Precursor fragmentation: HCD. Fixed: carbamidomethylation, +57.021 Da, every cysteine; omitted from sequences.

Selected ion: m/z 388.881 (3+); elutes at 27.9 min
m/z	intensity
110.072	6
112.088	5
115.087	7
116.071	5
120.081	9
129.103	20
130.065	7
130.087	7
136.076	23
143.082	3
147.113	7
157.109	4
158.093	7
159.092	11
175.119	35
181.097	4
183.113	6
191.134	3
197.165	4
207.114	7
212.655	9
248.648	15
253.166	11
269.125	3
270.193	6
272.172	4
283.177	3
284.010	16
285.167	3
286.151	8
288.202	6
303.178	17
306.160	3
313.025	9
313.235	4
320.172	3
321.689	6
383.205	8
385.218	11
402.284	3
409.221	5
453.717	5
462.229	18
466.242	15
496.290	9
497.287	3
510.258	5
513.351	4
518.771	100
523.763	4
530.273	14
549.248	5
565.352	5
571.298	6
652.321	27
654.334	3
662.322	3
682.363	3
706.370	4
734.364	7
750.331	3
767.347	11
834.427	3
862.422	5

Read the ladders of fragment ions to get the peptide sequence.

Since the precursor at m/z 388.881 has charge 3+, its neutral mass is 1163.621 Da.

y ladder as read from the C-terminus, with water plus a proton (19.018) as the base:
y1 175.119: +156.101 = R
y2 303.178: +128.059 = Q
y3 466.242: +163.064 = Y
y4 652.321: +186.079 = W
y5 767.347: +115.026 = D
From the last y ion to the whole peptide (MH+): 397.28 = unidentified residues

Result: <397.28>DWYQR, incomplete where a mass is shown.

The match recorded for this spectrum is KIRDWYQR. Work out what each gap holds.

- KIR: calculated 397.280, observed 397.28
The peptide's calculated mass is 1163.620 Da.

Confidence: 0.99
Assignments: y1 +R at 175.119; y2 +Q at 303.178; y3 +Y at 466.242; y4 +W at 652.321; y5 +D at 767.347; y6^2 +R at 462.229; y7^2 +I at 518.771; y1-H2O at 157.109; y1-NH3 at 158.093; y2-H2O at 285.167; y2-NH3 at 286.151; y6-NH3^2 at 453.717; y7-NH3^2 at 510.258; b3-NH3^2 at 191.134; b4-NH3 at 496.290; b4-NH3^2 at 248.648; b5-NH3 at 682.363; p-NH3^3 at 383.205; internal IR at 270.193; internal IRD at 385.218; internal IRDW at 571.298; immonium R-NH3 at 112.088; immonium Y at 136.076; immonium W at 159.092